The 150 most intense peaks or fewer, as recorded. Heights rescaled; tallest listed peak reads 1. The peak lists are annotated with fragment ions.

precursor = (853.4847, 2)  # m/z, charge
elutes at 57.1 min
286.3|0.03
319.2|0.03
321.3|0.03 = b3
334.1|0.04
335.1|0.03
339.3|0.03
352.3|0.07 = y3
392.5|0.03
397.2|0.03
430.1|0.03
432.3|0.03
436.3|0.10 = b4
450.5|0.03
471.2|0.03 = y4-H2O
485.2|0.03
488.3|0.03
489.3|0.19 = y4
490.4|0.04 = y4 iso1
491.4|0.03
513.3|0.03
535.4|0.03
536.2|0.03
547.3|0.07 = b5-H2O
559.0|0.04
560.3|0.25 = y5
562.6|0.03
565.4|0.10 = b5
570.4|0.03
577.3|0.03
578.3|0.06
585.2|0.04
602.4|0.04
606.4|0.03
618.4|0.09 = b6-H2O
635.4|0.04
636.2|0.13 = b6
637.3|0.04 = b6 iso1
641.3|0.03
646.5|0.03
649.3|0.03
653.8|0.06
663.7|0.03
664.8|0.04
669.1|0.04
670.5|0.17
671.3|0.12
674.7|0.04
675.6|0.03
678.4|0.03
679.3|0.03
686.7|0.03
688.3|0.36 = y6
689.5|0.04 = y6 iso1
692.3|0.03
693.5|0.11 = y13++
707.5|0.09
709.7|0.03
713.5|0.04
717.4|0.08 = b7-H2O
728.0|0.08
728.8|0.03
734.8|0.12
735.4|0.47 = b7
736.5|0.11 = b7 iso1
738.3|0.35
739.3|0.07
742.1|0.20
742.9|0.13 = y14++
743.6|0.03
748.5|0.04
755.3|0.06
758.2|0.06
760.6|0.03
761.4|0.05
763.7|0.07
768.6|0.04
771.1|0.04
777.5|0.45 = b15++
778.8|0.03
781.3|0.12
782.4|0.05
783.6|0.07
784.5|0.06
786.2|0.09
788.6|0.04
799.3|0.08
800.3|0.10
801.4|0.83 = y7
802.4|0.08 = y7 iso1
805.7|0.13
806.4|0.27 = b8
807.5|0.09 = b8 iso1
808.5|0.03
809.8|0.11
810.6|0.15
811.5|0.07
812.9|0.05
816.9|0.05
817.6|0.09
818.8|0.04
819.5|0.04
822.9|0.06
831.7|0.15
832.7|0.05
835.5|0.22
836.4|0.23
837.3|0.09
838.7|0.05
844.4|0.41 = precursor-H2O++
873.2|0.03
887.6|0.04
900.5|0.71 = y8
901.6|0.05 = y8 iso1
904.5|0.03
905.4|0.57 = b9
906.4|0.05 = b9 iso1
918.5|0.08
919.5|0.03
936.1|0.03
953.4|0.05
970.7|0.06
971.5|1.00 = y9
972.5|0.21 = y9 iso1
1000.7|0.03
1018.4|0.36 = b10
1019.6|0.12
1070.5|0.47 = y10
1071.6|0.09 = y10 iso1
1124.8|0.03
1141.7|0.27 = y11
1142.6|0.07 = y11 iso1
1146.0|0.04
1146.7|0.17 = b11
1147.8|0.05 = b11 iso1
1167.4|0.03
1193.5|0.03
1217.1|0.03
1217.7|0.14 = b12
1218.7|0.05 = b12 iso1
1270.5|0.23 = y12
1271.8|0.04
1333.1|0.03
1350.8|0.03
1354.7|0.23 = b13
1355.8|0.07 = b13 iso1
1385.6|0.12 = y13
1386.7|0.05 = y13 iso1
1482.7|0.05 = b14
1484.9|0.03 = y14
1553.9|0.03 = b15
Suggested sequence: SK[+6.0201]VDEAVAVLQAHQAK[+6.0201], probability 99%
Modifications: a heavy SILAC label on K2 and a heavy SILAC label on K16 | Formula: C61[13C]12H124N22O24 | Calculated mass: 1704.9561 Da | Error: -0.8 ppm | Matched intensity: 62% | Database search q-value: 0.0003 | From protein: Polyadenylate-binding protein 1 (Pabpc1, P29341) | Residues: 605-620 | Species: Mus musculus | Neutral mass: 1704.955 Da | Stretches of unproven order: S1-K2

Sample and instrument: organism=Mus musculus. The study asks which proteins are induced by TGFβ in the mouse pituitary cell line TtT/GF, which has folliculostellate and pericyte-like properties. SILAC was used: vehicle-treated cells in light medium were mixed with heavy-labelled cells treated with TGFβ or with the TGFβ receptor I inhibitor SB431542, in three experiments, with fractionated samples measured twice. The sample: strain: TtT/GF; material: cultured cells; silac mix: vehicle (light) and SB431542 TGFβ receptor I inhibitor (heavy); fraction: fraction 14. Enzyme used for proteolysis: trypsin. Mass spectrometer: LTQ Orbitrap. MS2 resolution: low (0.5 m/z tolerance).